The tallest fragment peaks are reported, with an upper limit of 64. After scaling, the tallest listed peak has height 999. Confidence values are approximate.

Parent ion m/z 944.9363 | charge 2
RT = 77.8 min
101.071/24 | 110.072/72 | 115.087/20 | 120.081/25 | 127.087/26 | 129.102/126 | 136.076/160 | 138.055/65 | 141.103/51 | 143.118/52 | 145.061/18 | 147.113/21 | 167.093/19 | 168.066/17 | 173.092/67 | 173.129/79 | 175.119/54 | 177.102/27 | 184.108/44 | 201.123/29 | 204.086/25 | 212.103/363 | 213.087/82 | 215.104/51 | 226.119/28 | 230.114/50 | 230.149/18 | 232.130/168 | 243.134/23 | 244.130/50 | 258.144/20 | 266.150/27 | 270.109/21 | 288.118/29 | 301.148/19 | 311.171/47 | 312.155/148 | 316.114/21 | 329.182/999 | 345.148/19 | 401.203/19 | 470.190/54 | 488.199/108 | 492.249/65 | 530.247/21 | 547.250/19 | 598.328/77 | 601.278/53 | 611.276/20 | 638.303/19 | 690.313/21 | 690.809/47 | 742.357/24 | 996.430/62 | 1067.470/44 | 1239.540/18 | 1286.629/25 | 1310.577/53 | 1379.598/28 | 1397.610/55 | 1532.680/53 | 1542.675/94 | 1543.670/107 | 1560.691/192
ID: DKNNH[Carbamidomethyl]C[Carbamidomethyl]GIATAASYPNV
Confidence: 45%
Other possibilities: [Carbamidomethyl]-DKNNHC[Carbamidomethyl]GIATAASYPNV [15%]
Neutral mass: 1887.858 Da
Peaks accounted for (top candidate):
101.071/24 (unknown) | 110.072/72 (imm. H) | 115.087/20 (unknown) | 120.081/25 (unknown) | 127.087/26 (unknown) | 129.102/126 (unknown) | 136.076/160 (imm. Y) | 138.055/65 (unknown) | 141.103/51 (unknown) | 143.118/52 (unknown) | 145.061/18 (unknown) | 147.113/21 (unknown) | 167.093/19 (unknown) | 168.066/17 (unknown) | 173.092/67 (internal-AT) | 173.129/79 (unknown) | 175.119/54 (unknown) | 177.102/27 (unknown) | 184.108/44 (internal-PN-CO) | 201.123/29 (unknown) | 204.086/25 (unknown) | 212.103/363 (internal-PN) | 213.087/82 (unknown) | 215.104/51 (y2-NH3) | 226.119/28 (b2-H2O) | 230.114/50 (internal-AAS) | 230.149/18 (unknown) | 232.130/168 (y2) | 243.134/23 (unknown) | 244.130/50 (b2) | 258.144/20 (unknown) | 266.150/27 (unknown) | 270.109/21 (unknown) | 288.118/29 (unknown) | 301.148/19 (unknown) | 311.171/47 (y3-H2O) | 312.155/148 (y3-NH3) | 316.114/21 (unknown) | 329.182/999 (y3) | 345.148/19 (unknown) | 401.203/19 (unknown) | 470.190/54 (unknown) | 488.199/108 (unknown) | 492.249/65 (y4) | 530.247/21 (unknown) | 547.250/19 (unknown) | 598.328/77 (unknown) | 601.278/53 (unknown) | 611.276/20 (b11-H2O(2+)) | 638.303/19 (unknown) | 690.313/21 (b13-H2O(2+)) | 690.809/47 (b13-NH3(2+)) | 742.357/24 (unknown) | 996.430/62 (b8) | 1067.470/44 (b9) | 1239.540/18 (b11) | 1286.629/25 (unknown) | 1310.577/53 (b12) | 1379.598/28 (b13-H2O) | 1397.610/55 (b13) | 1532.680/53 (unknown) | 1542.675/94 (b14-H2O) | 1543.670/107 (b14-NH3) | 1560.691/192 (b14)

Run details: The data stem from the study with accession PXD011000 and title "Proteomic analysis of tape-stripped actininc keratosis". Organism of origin: Homo sapiens. Experimental condition: material: skin stratum corneum (tape strip); clinical group: actinic keratosis lesion. The protein sample was treated with trypsin for digestion. Instrument = Q Exactive; fragmentation = HCD.